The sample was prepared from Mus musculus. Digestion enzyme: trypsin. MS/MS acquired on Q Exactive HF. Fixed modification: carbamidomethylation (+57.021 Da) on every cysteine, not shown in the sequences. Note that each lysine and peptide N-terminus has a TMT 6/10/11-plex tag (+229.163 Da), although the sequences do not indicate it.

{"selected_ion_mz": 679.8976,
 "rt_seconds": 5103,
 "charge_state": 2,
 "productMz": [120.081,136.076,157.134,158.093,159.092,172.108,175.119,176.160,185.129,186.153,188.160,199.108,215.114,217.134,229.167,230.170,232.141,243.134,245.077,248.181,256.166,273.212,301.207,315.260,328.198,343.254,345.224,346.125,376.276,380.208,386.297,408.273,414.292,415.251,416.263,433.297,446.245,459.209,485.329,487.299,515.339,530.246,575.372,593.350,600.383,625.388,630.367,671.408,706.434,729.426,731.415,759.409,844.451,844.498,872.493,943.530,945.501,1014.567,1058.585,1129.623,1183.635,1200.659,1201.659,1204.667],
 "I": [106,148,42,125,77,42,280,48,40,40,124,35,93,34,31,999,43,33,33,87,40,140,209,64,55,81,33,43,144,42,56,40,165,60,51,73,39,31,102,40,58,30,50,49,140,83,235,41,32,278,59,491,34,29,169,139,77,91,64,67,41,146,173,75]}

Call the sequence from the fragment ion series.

The precursor ion (m/z 679.8976, charge 2+) has a neutral mass of 1357.781 Da.

y ladder, starting at 19.018 for water plus a proton, read from the C-terminus:
y1 175.119: +156.101 = R
y2 232.141: +57.022 = G
y3 345.224: +113.083 = L/I
y4 416.263: +71.039 = A
y5 487.299: +71.036 = A
y6 600.383: +113.084 = L/I
y7 729.426: +129.043 = E
y8 844.451: +115.025 = D
y9 945.501: +101.050 = T
y10 1058.585: +113.084 = L/I
From the final y ion to the full peptide (MH+): 300.20 = A with the terminal +229.16

b-ion series, N-terminus onward, starting at 1.007 (a proton):
b1 301.207: +300.200 = A with the terminal +229.16
b2 414.292: +113.085 = L/I
b3 515.339: +101.047 = T
b4 630.367: +115.028 = D
b5 759.409: +129.042 = E
b6 872.493: +113.084 = L/I
b7 943.530: +71.037 = A
b8 1014.567: +71.037 = A
Gap from the last b ion to MH+ - H2O: 326.21 = an unresolved gap

Match = ALTDELAALGR, mass (calc.) = 1357.777 Da. Note that the steps do not separate L from I.

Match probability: 0.99
Identified fragments: int(LA-CO) at 157.134, y1-NH3 at 158.093, y1 at 175.119, int(LA) at 185.129, y2-NH3 at 215.114, tag ion at 230.170, y2 at 232.141, int(EL) at 243.134, int(DE) at 245.077, int(LAA) at 256.166, a1 at 273.212, b1 at 301.207, y3-NH3 at 328.198, y3 at 345.224, int(TDE) at 346.125, a2 at 386.297, b2 at 414.292, y4 at 416.263, int(LTDE) at 459.209, y5 at 487.299, b3 at 515.339, y6 at 600.383, b4 at 630.367, y7 at 729.426, a5 at 731.415, b5 at 759.409, y8 at 844.451, a6 at 844.498, b6 at 872.493, b7 at 943.530, y9 at 945.501, b8 at 1014.567, y10 at 1058.585